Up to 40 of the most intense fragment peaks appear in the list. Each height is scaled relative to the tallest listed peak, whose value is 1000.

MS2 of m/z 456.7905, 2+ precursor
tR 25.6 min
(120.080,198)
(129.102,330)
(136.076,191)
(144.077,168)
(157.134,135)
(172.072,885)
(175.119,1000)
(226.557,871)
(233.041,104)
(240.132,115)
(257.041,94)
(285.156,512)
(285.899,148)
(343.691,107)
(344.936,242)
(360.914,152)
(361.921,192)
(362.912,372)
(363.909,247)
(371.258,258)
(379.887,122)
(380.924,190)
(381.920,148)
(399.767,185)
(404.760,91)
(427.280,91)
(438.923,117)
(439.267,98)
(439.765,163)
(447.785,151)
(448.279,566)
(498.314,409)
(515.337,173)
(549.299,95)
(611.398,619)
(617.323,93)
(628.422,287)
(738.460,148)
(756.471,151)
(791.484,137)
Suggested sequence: NGILALRR (very strong)
Modifications: none | Calculated monoisotopic mass: 911.5665 Da | Order not shown by the fragments: A5-R7
Annotation: 144.077 -> a2, 172.072 -> b2, 175.119 -> y1, 285.156 -> b3, 371.258 -> y6++, 399.767 -> y7++, 427.280 -> y3-NH3, 447.785 -> prec-H2O++, 448.279 -> prec-NH3++, 498.314 -> y4-NH3, 515.337 -> y4, 611.398 -> y5-NH3, 628.422 -> y5, 738.460 -> b7

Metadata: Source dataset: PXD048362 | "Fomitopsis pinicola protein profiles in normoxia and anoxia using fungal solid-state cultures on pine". Source organism: Fomitopsis pinicola. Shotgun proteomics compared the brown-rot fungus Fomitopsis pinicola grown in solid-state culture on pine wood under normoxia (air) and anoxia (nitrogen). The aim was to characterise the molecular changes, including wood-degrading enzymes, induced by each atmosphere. The peptides result from digestion with trypsin. Instrument: Orbitrap Exploris 480.